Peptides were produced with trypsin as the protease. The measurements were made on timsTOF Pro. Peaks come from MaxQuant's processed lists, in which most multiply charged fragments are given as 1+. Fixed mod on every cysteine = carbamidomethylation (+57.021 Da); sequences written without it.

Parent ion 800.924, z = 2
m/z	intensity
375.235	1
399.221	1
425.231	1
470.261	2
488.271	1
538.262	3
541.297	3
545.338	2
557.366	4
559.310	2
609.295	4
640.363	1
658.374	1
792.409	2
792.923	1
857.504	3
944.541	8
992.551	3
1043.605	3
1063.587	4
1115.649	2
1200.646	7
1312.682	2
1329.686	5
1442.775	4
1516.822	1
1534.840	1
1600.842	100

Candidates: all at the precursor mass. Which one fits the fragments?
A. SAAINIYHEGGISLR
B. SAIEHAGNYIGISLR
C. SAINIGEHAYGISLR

B
b and y ion matches: 3 for A, 9 for B and 4 for C.

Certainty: 0.99
Labelled peaks:
375.235 → y3
545.338 → y5
992.551 → y9
1063.587 → y10
1200.646 → y11
1329.686 → y12
1442.775 → y13
538.262 → b5
609.295 → b6
488.271 → y9-NH3++
792.409 → precursor-NH3++
1600.842 → precursor